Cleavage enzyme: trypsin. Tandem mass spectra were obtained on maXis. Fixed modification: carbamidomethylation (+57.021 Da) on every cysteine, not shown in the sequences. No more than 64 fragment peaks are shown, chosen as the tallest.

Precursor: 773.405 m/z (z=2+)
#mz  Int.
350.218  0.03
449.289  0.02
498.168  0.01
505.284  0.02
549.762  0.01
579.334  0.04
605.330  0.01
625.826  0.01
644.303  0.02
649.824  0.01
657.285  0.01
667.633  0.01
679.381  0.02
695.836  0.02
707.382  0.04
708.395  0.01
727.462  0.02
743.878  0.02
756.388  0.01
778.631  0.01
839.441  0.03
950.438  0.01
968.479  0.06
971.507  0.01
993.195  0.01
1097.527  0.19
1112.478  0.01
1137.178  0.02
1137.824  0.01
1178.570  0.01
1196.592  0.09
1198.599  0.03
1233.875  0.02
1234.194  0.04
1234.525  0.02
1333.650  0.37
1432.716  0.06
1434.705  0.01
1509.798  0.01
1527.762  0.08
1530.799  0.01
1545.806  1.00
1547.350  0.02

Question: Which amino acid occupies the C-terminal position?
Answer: Arginine (R).

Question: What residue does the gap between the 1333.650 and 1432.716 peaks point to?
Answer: Between the peaks lies a gap of 99.066, matching valine (V), for which the residue mass is 99.068.

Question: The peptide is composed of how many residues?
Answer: Peptide length = 13 residues.

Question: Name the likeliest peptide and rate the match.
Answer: LVHVEEPHTETVR, probability 99%

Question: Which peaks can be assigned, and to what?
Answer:
ion	m/z
y5+	605.330
y7+	839.441
y8+	968.479
y9+	1097.527
y10+	1196.592
y11+	1333.650
y12+	1432.716
b3+	350.218
b4+	449.289
b6+	707.382
y10-H2O+	1178.570
a6+	679.381
precursor+	1545.806

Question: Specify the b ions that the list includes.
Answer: b3, b4 and b6.

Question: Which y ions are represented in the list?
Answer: y5, y7, y8, y9, y10, y11 and y12.